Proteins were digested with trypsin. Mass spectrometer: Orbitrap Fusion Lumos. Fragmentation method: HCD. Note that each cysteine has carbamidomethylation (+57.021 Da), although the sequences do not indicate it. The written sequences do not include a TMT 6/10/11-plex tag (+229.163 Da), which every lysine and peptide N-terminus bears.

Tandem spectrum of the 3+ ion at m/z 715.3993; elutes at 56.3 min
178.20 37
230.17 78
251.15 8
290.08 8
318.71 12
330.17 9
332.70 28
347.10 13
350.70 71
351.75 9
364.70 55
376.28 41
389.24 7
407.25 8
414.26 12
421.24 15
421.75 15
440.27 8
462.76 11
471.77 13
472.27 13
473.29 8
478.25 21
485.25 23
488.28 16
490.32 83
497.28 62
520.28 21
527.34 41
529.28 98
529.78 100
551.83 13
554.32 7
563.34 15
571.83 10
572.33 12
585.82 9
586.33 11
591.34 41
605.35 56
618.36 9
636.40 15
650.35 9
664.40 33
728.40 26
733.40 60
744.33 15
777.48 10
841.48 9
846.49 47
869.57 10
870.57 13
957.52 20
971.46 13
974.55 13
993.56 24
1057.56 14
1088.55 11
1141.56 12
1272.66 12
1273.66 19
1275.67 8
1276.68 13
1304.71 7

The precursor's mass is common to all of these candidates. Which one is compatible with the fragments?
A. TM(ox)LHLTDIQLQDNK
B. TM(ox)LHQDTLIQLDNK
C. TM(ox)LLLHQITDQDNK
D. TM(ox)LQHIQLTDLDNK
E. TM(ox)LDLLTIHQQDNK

The answer is A. How many b and y ions match? 16 for A, 8 for B, 6 for C, 5 for D and 6 for E.

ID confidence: confident
Peak identities: 529.78 is b7 2+ isotope, 529.28 is b7 2+, 490.32 is y2, 230.17 is intact tag, 733.40 is y4, 605.35 is y3, 364.70 is b4 2+, 846.49 is y5, 591.34 is b3, 376.28 is y1, 527.34 is b3-CH4SO, 664.40 is b4-CH4SO, 728.40 is b4, 993.56 is b7-CH4SO, 520.28 is b7-H2O 2+, 478.25 is b2, 957.52 is y6-NH3, 421.75 is b5 2+ isotope, 563.34 is a3, 421.24 is b5 2+, 1057.56 is b7, 472.27 is b6 2+ isotope, 974.55 is y6, 471.77 is b6 2+, 414.26 is b2-CH4SO, 586.33 is b8 2+ isotope, 462.76 is b6-H2O 2+, 777.48 is b5-CH4SO, 585.82 is b8 2+, 841.48 is b5, 330.17 is int LTD, 251.15 is int LH, 473.29 is y2-NH3